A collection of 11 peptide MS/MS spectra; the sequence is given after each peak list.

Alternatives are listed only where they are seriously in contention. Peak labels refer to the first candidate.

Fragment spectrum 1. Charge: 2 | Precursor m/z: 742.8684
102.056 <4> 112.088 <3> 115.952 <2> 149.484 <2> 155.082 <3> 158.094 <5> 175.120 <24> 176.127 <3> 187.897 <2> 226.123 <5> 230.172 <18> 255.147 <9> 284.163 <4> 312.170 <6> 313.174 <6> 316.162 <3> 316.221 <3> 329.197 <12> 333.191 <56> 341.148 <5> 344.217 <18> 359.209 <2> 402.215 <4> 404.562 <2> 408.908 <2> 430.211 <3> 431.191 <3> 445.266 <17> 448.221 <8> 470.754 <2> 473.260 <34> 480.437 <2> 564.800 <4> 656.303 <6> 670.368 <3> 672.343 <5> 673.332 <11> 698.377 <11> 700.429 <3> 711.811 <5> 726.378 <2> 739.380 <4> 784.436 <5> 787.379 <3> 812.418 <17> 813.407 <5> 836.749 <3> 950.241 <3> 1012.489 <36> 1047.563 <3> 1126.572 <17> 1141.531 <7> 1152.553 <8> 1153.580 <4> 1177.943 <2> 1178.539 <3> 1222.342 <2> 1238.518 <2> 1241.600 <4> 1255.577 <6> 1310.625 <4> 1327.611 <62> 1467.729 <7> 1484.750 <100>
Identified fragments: 175.120 y1 +R, 333.191 y3 +SA, 448.221 y4 +N(+0.98), 673.332 y7 +PGA, 787.379 y8 +N, 1012.489 y10 +PQ, 1141.531 y11 +E, 344.217 b1 +(+229.16)-N, 473.260 b2 +E, 698.377 b4 +PQ, 812.418 b5 +N, 1152.553 b9, 1310.625 b11 +SA, 158.094 y1-NH3, 316.162 y3-NH3, 430.211 y4-H2O, 431.191 y4-NH3, 656.303 y7-NH3, 316.221 a1, 445.266 a2, 1484.750 prec, 155.082 int(PG), 226.123 int(PQ), 341.148 int(PGAN(+0.98)), 102.056 Imm-E, 112.088 Imm-R-NH3, 230.172 whole tag
Proposed peptide: (+229.16)-NEPQNPGAN(+0.98)SAR (confident)
Mods: a TMT 6/10/11-plex tag on the N-terminus and deamidation on N9
Explained intensity: 66%
Cleavages seen: 7 of 11
Source protein: Ras-related protein Rab-5A (Rab5a, Q9CQD1)

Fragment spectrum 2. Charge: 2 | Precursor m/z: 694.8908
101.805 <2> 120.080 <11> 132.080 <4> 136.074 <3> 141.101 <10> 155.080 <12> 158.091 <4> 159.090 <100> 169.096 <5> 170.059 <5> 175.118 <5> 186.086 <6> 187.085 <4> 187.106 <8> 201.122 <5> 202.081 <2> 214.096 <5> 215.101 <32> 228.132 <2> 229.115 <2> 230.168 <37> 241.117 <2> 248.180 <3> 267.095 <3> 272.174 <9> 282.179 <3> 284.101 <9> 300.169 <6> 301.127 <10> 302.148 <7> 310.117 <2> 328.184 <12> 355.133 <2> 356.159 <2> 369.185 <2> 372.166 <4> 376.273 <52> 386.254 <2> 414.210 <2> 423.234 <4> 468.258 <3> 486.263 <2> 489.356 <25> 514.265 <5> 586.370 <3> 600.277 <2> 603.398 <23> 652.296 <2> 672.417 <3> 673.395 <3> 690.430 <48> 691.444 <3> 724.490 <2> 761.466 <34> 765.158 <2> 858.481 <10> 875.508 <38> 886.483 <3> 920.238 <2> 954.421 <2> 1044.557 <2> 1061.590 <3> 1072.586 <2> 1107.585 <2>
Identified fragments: 376.273 y1 +K(+229.16), 489.356 y2 +L, 603.398 y3 +N, 690.430 y4 +S, 761.466 y5 +A, 875.508 y6 +N, 1061.590 y7 +W, 215.101 b2 +VD, 328.184 b3 +L, 514.265 b4 +W, 586.370 y3-NH3, 672.417 y4-H2O, 858.481 y6-NH3, 1044.557 y7-NH3, 187.106 a2, 158.091 int(NA-CO), 186.086 int(NA), 201.122 int(DL-CO), 202.081 int(SN), 228.132 int(NL), 229.115 int(DL), 272.174 int(LW-CO), 300.169 int(LW), 301.127 int(WN), 372.166 int(WNA), 414.210 int(LWN), 159.090 Imm-W, 230.168 whole tag
Proposed peptide: VDLWNASNLK(+229.16) (confident)
Mods: a TMT 6/10/11-plex tag on K10
Explained intensity: 78%
Cleavages seen: 8 of 9
Source protein: Ras GTPase-activating protein 3 (Rasa3, Q60790)

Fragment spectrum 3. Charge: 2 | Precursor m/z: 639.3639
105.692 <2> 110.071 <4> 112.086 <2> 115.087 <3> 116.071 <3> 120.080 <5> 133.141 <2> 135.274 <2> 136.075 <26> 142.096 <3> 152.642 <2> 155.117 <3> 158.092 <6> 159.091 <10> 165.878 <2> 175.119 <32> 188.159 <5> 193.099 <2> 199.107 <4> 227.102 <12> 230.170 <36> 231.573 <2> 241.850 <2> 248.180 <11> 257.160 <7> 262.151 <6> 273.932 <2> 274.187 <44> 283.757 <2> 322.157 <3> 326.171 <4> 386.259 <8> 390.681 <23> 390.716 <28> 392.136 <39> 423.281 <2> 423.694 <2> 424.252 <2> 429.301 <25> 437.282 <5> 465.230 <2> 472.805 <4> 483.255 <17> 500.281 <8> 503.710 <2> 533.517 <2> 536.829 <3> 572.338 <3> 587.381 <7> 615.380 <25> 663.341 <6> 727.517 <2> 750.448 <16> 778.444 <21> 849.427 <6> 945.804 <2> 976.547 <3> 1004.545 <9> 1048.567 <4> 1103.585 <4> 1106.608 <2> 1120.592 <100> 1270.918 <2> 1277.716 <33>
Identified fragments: 175.119 y1 +R, 274.187 y2 +V, 500.281 y4 +PE, 663.341 y5 +Y, 849.427 y6 +W, 429.301 b2 +AK(+229.16), 615.380 b3 +W, 778.444 b4 +Y, 1004.545 b6 +PE, 158.092 y1-NH3, 257.160 y2-NH3, 483.255 y4-NH3, 587.381 a3, 750.448 a4, 976.547 a6, 1277.716 prec, 326.171 int(PEV), 112.086 Imm-R-NH3, 136.075 Imm-Y, 159.091 Imm-W, 230.170 whole tag
Proposed peptide: AK(+229.16)WYPEVR (probable)
Mods: a TMT 6/10/11-plex tag on K2
Explained intensity: 52%
Cleavages seen: 5 of 7

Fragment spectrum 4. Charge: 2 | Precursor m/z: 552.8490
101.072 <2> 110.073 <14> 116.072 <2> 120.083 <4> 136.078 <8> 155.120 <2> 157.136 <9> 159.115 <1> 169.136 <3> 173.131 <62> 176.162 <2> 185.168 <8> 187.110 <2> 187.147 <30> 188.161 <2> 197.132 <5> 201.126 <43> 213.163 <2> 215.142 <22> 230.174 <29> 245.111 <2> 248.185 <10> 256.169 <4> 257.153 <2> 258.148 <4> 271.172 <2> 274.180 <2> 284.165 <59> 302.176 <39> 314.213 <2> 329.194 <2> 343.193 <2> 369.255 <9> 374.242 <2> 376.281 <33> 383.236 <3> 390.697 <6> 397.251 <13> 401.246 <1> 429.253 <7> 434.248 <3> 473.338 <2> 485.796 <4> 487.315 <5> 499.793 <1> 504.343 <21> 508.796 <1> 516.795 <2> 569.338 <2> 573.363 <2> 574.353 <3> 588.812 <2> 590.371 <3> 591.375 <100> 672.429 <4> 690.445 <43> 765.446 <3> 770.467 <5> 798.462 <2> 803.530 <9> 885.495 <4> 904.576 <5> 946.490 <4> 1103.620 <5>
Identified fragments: 376.281 y1 +K(+229.16), 504.343 y2 +Q, 591.375 y3 +S, 690.445 y4 +V, 803.530 y5 +L, 904.576 y6 +T, 201.126 b2 +SL, 302.176 b3 +T, 487.315 y2-NH3, 573.363 y3-H2O, 574.353 y3-NH3, 672.429 y4-H2O, 284.165 b3-H2O, 397.251 b4-H2O, 173.131 a2, 274.180 a3, 159.115 int(VS-CO), 185.168 int(LV-CO), 187.110 int(VS), 187.147 int(LT-CO), 197.132 int(LT-H2O), 213.163 int(LV), 215.142 int(LT), 314.213 int(TLV), 401.246 int(TLVS), 101.072 Imm-Q, 230.174 whole tag
Proposed peptide: SLTLVSQK(+229.16) (probable)
Mods: a TMT 6/10/11-plex tag on K8
Explained intensity: 79%
Cleavages seen: 6 of 7
Source protein: Large neutral amino acids transporter small subunit 2 (Slc7a8, Q9QXW9)

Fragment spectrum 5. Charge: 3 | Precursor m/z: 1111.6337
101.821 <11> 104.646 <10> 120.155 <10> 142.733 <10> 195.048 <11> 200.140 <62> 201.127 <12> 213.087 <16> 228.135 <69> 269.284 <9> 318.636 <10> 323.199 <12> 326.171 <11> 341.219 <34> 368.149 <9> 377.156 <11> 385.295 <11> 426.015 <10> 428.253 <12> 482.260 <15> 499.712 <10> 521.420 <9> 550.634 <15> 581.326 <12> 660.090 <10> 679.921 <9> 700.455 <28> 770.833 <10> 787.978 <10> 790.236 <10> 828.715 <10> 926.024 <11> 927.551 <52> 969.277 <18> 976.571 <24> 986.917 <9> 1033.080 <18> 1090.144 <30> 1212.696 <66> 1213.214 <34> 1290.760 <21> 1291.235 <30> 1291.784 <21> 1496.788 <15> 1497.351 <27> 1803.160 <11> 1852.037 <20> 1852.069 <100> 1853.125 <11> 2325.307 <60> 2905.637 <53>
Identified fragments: 700.455 y4, 1852.069 y12, 1033.080 y14 2+ +NV, 2325.307 y16 +FL, 1212.696 y17 2+ +V, 1290.760 y19 2+ +GV, 2905.637 y22 +PDL, 228.135 b2 +NL, 341.219 b3 +I, 428.253 b4 +S, 200.140 a2, 213.087 int(PD), 326.171 int(PDL), 482.260 int(PDLGV), 581.326 int(PDLGVV)
Proposed peptide: NLISPDLGVVFLNVPENLK(+229.16)DPEPNIK(+229.16) (probable)
Mods: a TMT 6/10/11-plex tag on K19 and a TMT 6/10/11-plex tag on K26
Explained intensity: 52%
Cleavages seen: 9 of 25
Source protein: Microtubule-associated protein 1B (Map1b, P14873)

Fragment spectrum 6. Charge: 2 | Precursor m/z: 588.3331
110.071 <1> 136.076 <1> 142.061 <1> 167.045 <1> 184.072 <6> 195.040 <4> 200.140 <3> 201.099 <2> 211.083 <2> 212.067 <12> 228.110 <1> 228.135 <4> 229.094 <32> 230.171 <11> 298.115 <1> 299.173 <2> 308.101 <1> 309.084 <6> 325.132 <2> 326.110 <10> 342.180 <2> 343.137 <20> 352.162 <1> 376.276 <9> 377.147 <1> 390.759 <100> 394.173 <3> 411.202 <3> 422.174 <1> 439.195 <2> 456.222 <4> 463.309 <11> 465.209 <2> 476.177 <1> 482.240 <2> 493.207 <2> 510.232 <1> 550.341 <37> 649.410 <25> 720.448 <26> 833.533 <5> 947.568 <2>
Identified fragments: 376.276 y1 +K(+229.16), 463.309 y2 +S, 550.341 y3 +S, 649.410 y4 +V, 720.448 y5 +A, 833.533 y6 +L, 947.568 y7 +N, 229.094 b2 +NN, 343.137 b3 +N, 456.222 b4 +L, 211.083 b2-H2O, 212.067 b2-NH3, 326.110 b3-NH3, 439.195 b4-NH3, 510.232 b5-NH3, 201.099 a2, 200.140 int(NL-CO), 228.135 int(NL), 299.173 int(NLA), 342.180 int(NNL), 230.171 whole tag
Proposed peptide: NNNLAVSSK(+229.16) (confident)
Mods: a TMT 6/10/11-plex tag on K9
Explained intensity: 61%
Cleavages seen: 7 of 8
Source protein: V-type proton ATPase subunit C 1 (Atp6v1c1, Q9Z1G3)

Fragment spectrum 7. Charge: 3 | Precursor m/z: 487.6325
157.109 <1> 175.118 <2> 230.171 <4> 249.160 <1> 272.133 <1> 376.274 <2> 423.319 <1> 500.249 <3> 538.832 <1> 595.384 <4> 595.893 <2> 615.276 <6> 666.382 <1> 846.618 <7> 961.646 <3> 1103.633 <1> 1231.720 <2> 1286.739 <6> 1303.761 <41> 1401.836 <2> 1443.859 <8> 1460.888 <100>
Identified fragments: 376.274 y1 +K(+229.16), 846.618 y3 +LK(+229.16), 961.646 y4 +D, 538.832 y5 2+ +D, 595.384 y6 2+ +L, 272.133 b2 +RD, 500.249 b4 +LD, 615.276 b5 +D, 1460.888 prec, 230.171 whole tag
Proposed peptide: RDLDDLK(+229.16)K(+229.16) (probable)
Mods: a TMT 6/10/11-plex tag on K7 and a TMT 6/10/11-plex tag on K8
Explained intensity: 66%
Cleavages seen: 5 of 7
Source protein: Sodium/potassium-transporting ATPase subunit alpha-3 (Atp1a3, Q6PIC6)

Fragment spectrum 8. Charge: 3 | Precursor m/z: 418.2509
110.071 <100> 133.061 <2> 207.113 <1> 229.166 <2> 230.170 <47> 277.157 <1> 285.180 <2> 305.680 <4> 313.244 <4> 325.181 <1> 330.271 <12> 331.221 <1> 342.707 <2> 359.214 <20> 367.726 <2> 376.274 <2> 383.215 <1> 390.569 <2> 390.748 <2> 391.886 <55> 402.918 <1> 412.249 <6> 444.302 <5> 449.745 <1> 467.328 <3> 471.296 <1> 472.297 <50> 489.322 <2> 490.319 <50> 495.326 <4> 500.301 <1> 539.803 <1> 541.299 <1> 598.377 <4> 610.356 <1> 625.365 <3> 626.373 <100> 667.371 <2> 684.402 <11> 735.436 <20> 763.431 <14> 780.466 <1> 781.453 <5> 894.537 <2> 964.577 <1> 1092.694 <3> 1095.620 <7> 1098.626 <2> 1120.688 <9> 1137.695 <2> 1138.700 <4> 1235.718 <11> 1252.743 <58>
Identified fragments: 133.061 y1 +N, 490.319 y2 +K(+229.16), 684.402 y4 +GH, 342.707 y4 2+, 781.453 y5 +P, 894.537 y6 +L, 359.214 b1 +(+229.16)-E, 472.297 b2 +L, 626.373 b4 +PG, 763.431 b5 +H, 1120.688 b6 +K(+229.16), 610.356 y3-NH3, 305.680 y3-NH3 2+, 667.371 y4-NH3, 331.221 a1, 444.302 a2, 598.377 a4, 735.436 a5, 1092.694 a6, 412.249 prec-H2O 3+, 1252.743 prec, 467.328 int(HK(+229.16)-CO), 495.326 int(HK(+229.16)), 110.071 Imm-H, 230.170 whole tag
Proposed peptide: (+229.16)-ELPGHK(+229.16)N (confident)
Mods: a TMT 6/10/11-plex tag on the N-terminus and a TMT 6/10/11-plex tag on K6
Explained intensity: 80%
Cleavages seen: 6 of 6
Source protein: Tetraspanin-2 (Tspan2, Q922J6)

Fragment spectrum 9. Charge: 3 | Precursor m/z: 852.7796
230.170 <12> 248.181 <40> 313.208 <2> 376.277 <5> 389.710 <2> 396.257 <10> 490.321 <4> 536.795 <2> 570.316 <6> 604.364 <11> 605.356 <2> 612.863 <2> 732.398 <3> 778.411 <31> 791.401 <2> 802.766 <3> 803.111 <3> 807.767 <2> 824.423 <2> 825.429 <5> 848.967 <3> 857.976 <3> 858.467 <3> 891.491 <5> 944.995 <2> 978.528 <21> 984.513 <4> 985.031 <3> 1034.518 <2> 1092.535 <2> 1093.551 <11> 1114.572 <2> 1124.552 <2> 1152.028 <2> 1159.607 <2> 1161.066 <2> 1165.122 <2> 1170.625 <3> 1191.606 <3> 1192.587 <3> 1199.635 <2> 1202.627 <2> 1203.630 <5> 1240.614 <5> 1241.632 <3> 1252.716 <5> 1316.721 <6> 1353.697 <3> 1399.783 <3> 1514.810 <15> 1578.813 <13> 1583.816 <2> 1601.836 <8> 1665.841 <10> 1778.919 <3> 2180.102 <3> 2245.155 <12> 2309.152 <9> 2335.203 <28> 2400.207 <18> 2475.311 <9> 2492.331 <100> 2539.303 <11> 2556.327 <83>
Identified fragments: 376.277 y1 +K(+229.16), 490.321 y2 +N, 604.364 y3 +N, 778.411 y4 +C(+71.04), 389.710 y4 2+, 891.491 y5 +I, 978.528 y6 +S, 1093.551 y7 +D, 1240.614 y8 +F, 1353.697 y9 +L, 1202.627 b6, 2180.102 b14, 824.423 b10-NH3 2+, 230.170 whole tag, 1203.630 b6 isotope
Proposed peptide: (+229.16)-MHESMK(+229.16)LFDSIC(+71.04)NNK(+229.16) picked at isotope +1 (probable)
Mods: a TMT 6/10/11-plex tag on the N-terminus, a TMT 6/10/11-plex tag on K6, propionamide on C12 and a TMT 6/10/11-plex tag on K15
Explained intensity: 21%
Cleavages seen: 9 of 14

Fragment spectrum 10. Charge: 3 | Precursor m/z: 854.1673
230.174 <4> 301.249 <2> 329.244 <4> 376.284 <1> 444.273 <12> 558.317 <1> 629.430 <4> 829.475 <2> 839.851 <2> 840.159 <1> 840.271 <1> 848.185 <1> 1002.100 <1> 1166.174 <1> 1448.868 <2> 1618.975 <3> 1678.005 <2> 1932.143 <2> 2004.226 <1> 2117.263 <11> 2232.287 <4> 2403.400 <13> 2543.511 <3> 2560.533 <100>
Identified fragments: 376.284 y1 +K(+229.16), 629.430 y4 +PGV, 1448.868 y11, 1618.975 y13 +GL, 2117.263 y18, 2232.287 y19 +N(+0.98), 329.244 b1 +(+229.16)-V, 444.273 b2 +N(+0.98), 558.317 b3 +N, 829.475 b6 +ASL, 301.249 a1, 848.185 prec-H2O 3+, 2560.533 prec, 230.174 whole tag
Proposed peptide: (+229.16)-VN(+0.98)NASLIGLGYTQTLRPGVK(+229.16) (probable)
Mods: a TMT 6/10/11-plex tag on the N-terminus, deamidation on N2 and a TMT 6/10/11-plex tag on K20
Explained intensity: 85%
Cleavages seen: 8 of 19
Source protein: Non-selective voltage-gated ion channel VDAC3 (Vdac3, Q60931)

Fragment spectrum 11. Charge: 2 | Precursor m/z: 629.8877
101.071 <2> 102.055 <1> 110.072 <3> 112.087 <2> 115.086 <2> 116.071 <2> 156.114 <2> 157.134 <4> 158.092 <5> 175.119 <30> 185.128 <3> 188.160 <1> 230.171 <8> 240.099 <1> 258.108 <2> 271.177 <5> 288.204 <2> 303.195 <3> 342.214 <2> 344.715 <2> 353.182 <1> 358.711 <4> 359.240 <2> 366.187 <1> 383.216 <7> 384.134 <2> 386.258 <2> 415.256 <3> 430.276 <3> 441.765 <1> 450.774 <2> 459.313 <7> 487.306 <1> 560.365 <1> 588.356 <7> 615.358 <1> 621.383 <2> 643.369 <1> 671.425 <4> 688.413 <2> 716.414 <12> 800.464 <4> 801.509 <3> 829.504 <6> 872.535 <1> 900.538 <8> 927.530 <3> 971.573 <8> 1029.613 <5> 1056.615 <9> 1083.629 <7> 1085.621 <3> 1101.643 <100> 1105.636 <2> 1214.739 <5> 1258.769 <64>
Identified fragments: 175.119 y1 +R, 288.204 y2 +L, 359.240 y3 +A, 430.276 y4 +A, 671.425 y6 +QL, 800.464 y7 +E, 459.313 b2 +TK(+229.16), 588.356 b3 +E, 716.414 b4 +Q, 358.711 b4 2+, 829.504 b5 +L, 415.256 b5 2+, 900.538 b6 +A, 450.774 b6 2+, 971.573 b7 +A, 158.092 y1-NH3, 271.177 y2-NH3, 342.214 y3-NH3, 441.765 b6-H2O 2+, 560.365 a3, 801.509 a5, 1258.769 prec, 101.071 Imm-Q, 102.055 Imm-E, 112.087 Imm-R-NH3, 230.171 whole tag
Proposed peptide: TK(+229.16)EQLAALR (confident)
Mods: a TMT 6/10/11-plex tag on K2
Explained intensity: 52%
Cleavages seen: 7 of 8
Source protein: ATPase inhibitor, mitochondrial (Atp5if1, O35143)

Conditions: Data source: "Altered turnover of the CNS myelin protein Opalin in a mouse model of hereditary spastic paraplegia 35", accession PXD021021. Source organism: Mus musculus. Enzyme: trypsin. The measurements were made on LTQ Orbitrap Velos. The peak lists were processed by MaxQuant, which moves fragments of known charge to their 1+ m/z.